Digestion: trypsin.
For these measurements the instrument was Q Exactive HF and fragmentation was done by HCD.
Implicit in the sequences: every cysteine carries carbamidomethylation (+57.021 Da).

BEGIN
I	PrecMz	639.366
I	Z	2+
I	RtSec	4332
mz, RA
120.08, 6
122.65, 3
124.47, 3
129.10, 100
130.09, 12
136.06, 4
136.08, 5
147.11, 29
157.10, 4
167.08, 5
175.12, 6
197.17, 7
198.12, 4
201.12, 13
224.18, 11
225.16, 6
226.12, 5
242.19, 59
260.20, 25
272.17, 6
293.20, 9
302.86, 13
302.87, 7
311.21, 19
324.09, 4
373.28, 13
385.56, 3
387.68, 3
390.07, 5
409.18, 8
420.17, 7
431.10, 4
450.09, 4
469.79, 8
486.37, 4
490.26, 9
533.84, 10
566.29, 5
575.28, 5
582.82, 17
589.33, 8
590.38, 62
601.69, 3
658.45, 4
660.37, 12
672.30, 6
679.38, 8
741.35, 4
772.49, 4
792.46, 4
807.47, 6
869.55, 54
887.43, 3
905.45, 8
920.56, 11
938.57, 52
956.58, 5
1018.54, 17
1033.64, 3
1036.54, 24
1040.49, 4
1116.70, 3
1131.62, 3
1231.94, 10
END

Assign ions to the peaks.
147.11 = y(1); 260.20 = y(2); 373.28 = y(3); 486.37 = y(4); 658.45 = y(6); 772.49 = y(7); 869.55 = y(8); 1036.54 = y(9); 582.82 = y(10)^2; 242.19 = b(2); 409.18 = b(3); 905.45 = b(8); 1018.54 = b(9); 1131.62 = b(10); 129.10 = y(1)-H2O; 130.09 = y(1)-NH3; 938.57 = y(9)-H3PO4; 469.79 = y(9)-H3PO4^2; 533.84 = y(10)-H3PO4^2; 224.18 = b(2)-H2O; 225.16 = b(2)-NH3; 311.21 = b(3)-H3PO4; 387.68 = b(7)-H2O^2; 807.47 = b(8)-H3PO4; 920.56 = b(9)-H3PO4; 1033.64 = b(10)-H3PO4; 590.38 = parent-H3PO4^2

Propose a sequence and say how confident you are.
1. LKS[+79.9663]PNTAILIK - confident